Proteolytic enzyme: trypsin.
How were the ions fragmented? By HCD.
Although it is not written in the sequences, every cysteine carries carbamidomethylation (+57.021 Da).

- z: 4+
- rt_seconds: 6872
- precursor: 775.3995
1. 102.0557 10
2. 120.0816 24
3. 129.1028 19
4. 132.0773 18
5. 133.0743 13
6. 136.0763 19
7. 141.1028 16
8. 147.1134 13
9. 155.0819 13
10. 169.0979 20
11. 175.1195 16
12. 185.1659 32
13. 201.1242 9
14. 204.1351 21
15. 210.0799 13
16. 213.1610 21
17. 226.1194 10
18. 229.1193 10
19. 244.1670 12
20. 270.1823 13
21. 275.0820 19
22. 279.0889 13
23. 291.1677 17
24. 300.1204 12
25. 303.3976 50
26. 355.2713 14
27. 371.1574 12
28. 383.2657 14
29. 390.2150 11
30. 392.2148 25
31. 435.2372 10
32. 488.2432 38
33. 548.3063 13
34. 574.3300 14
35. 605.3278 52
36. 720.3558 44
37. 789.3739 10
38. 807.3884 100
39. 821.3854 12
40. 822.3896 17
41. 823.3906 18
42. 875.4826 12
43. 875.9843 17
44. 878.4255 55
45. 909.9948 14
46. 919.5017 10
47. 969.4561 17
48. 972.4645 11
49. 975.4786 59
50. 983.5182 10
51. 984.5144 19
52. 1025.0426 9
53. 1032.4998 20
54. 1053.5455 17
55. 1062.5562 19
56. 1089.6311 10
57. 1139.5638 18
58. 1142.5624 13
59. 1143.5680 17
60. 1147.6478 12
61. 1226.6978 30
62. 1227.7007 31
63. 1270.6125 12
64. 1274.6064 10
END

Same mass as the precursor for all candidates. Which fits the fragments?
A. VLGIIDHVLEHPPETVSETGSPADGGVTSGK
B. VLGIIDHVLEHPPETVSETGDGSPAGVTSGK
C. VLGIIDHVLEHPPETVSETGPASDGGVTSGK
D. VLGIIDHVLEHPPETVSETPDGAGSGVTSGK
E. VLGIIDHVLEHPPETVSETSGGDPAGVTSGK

The answer is VLGIIDHVLEHPPETVSETGPASDGGVTSGK, option C. Match counts for b and y ions: 18 for A, 16 for B, 20 for C, 13 for D and 13 for E.

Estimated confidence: 0.99
Labelled peaks: 102.0557 = E immonium | 129.1028 = y1-H2O | 141.1028 = internal-PA-CO | 147.1134 = y1 | 155.0819 = internal-GP | 169.0979 = internal-PA | 185.1659 = a2 | 201.1242 = internal-TV | 204.1351 = y2 | 213.1610 = b2 | 226.1194 = internal-GPA | 229.1193 = internal-ID | 270.1823 = b3 | 291.1677 = y3 | 355.2713 = a4 | 371.1574 = internal-PASD | 383.2657 = b4 | 392.2148 = y4 | 488.2432 = y11++ | 548.3063 = y6 | 605.3278 = y7 | 720.3558 = y8 | 789.3739 = y9-H2O | 807.3884 = y9 | 875.4826 = b16++ | 875.9843 = b16++ isotope | 878.4255 = y10 | 909.9948 = b17-H2O++ | 975.4786 = y11 | 983.5182 = b18++ | 1025.0426 = b19-H2O++ | 1032.4998 = y12 | 1053.5455 = b20-H2O++ | 1062.5562 = b20++ | 1089.6311 = b10 | 1226.6978 = b11 | 1227.7007 = b11 isotope